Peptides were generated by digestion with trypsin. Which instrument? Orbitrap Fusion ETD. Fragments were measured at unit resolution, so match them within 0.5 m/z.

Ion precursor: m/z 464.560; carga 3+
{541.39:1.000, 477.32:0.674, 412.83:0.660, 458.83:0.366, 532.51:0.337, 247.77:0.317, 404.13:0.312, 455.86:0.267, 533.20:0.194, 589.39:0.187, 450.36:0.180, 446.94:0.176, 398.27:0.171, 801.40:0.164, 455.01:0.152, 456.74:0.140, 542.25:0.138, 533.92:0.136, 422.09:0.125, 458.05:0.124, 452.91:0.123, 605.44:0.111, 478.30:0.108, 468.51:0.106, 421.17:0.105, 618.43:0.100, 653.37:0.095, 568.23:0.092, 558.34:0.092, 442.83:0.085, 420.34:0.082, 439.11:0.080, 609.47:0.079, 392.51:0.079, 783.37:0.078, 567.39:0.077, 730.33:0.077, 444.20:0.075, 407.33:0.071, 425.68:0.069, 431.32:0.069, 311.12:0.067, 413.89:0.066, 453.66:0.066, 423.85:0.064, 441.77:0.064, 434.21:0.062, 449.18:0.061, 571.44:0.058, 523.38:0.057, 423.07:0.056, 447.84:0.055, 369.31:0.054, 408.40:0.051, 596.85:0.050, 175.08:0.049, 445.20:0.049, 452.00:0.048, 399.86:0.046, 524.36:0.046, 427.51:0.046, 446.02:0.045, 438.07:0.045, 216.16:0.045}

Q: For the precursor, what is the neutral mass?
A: From (m/z − 1.00728) × 3 we get 1390.658 Da.

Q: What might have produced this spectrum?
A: [-17.0265]-QAKQESNEYRR [0.99]

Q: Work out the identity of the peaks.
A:
175.08  y1
247.77  y3++
311.12  b3
369.31  y5++
404.13  y9+++
412.83  y6++
421.17  b4-H2O
439.11  b4
458.83  parent-H2O+++
477.32  y7++
541.39  y8++
568.23  b5
605.44  y9++
609.47  b10++

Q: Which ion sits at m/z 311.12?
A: m/z 311.12 = b3; the first 3 residues (QAK), charge 1+.

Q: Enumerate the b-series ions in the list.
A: b3, b4, b5 and b10.